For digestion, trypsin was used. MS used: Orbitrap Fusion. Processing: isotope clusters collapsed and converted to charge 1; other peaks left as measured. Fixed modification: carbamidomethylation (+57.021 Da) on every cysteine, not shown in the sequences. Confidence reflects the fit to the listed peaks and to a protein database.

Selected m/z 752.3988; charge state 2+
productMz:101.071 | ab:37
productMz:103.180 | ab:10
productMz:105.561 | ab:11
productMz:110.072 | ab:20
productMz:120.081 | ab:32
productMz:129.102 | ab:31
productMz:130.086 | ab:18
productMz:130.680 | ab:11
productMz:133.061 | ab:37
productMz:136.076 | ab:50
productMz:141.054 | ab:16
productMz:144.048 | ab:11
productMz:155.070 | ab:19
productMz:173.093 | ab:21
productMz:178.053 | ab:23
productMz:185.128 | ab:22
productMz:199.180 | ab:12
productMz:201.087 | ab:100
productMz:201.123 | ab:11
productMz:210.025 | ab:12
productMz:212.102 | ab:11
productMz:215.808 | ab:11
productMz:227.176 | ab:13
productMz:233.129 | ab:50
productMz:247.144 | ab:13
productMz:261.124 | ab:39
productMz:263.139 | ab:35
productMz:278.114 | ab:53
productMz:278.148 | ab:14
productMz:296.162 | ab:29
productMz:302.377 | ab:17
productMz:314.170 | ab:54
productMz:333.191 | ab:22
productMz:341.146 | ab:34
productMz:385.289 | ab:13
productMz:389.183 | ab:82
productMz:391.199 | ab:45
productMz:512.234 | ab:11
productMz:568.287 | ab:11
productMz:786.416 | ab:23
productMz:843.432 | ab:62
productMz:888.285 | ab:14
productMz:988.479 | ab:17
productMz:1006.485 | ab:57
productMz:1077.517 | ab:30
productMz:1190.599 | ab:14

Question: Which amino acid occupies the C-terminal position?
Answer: Lysine, i.e. K.

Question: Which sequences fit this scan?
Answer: EALLAYGPNLEWK
Match probability: 99%

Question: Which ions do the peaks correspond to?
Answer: 201.087 -> b2; 389.183 -> int(AYGP); 843.432 -> y7; 1006.485 -> y8; 314.170 -> b3; 136.076 -> Y immonium; 129.102 -> y1-H2O; 1077.517 -> y9; 296.162 -> b3-H2O; 786.416 -> y6; 333.191 -> y2; 173.093 -> a2; 130.086 -> y1-NH3; 988.479 -> y8-H2O; 1190.599 -> y10

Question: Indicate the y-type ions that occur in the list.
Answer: y2, y6, y7, y8, y9 and y10.